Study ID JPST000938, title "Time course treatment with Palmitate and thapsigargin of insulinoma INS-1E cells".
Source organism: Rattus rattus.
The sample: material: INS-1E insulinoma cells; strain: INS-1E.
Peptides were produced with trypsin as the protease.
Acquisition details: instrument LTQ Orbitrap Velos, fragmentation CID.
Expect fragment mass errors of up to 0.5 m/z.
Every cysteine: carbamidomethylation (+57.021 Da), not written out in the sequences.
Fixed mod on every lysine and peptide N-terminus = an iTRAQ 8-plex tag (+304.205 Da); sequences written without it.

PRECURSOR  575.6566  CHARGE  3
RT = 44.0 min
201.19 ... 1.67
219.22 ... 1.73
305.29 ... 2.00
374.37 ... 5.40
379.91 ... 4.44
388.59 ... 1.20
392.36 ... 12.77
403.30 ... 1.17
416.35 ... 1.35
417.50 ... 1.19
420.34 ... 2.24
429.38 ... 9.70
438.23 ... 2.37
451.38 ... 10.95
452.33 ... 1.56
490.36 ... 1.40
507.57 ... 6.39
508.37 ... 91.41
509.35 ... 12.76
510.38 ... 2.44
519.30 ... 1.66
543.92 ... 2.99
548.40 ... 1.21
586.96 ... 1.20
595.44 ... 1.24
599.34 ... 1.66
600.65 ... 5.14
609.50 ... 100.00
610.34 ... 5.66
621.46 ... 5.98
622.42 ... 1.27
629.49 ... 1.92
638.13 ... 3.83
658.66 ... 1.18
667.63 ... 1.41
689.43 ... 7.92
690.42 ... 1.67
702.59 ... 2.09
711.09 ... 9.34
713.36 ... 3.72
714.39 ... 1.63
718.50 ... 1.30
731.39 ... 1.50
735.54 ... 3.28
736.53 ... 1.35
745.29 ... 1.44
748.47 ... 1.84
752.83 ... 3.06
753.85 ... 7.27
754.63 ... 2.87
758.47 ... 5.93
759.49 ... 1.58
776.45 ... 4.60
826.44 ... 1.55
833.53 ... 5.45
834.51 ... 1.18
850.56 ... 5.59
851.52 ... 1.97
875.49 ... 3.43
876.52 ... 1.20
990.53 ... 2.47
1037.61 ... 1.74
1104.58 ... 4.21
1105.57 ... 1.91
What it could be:
1. SPAESVDNLGK (confident, 99%)
PTMs: only the fixed ones | Formula: C60[13C]14H125N19[15N]2O25 | Explained intensity: 77% | Bond coverage: 8 of 10
Annotated peaks: b9²⁺ = 609.50; y2 = 508.37; b1 = 392.36; y2 13C = 509.35; y1 = 451.38; b6-H2O²⁺ = 429.38; b4 = 689.43; y3 = 621.46; b5-H2O = 758.47; y5 = 850.56; y5-NH3 = 833.53; b5 = 776.45; b5-H2O²⁺ = 379.91; b8 = 1104.58; b6 = 875.49; y4 = 735.54; b8-H2O²⁺ = 543.92; b7 = 990.53; b6²⁺ = 438.23; y5 13C = 851.52; b8 13C = 1105.57; b4 13C = 690.42; b5-H2O 13C = 759.49; y1 13C = 452.33; y4 13C = 736.53; y3 13C = 622.42; b6 13C = 876.52; y5-NH3 13C = 834.51